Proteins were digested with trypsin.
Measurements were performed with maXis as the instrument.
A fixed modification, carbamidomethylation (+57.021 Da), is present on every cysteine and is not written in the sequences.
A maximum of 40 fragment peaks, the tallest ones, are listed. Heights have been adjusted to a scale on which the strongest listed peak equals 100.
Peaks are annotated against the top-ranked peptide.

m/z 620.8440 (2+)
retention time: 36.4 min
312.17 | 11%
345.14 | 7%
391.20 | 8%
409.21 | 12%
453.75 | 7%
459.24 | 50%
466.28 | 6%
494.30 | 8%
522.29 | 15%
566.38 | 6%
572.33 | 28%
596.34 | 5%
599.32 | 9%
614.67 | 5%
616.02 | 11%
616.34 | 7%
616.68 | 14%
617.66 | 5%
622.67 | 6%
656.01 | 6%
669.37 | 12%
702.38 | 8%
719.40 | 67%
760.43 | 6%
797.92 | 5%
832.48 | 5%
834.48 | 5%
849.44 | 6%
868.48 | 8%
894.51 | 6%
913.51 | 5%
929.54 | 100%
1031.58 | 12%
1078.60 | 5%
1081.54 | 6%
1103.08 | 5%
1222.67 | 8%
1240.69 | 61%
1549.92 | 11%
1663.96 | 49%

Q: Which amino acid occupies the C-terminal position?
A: R, that is, arginine.

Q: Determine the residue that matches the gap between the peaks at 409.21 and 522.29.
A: The match is leucine or isoleucine (L/I): gap 113.08, residue mass 113.08.

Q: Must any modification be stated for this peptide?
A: Yes (cyclisation to pyroglutamate on the N-terminus).

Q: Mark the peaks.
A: [(459.24, "y3 +HFR"), (572.33, "y4 +I"), (719.40, "y5 +F"), (832.48, "y6 +L"), (929.54, "y7 +P"), (409.21, "b4"), (522.29, "b5 +L"), (669.37, "b6 +F"), (702.38, "y5-NH3"), (391.20, "b4-H2O"), (494.30, "a5")]

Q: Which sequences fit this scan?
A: (-17.03)-QVTPLFIHFR
Confidence: 99%

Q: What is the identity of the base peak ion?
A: m/z 929.54 is labelled y7, which refers to the last 7 residues (PLFIHFR), charge 1+.

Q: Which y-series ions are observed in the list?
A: y3, y4, y5, y6 and y7.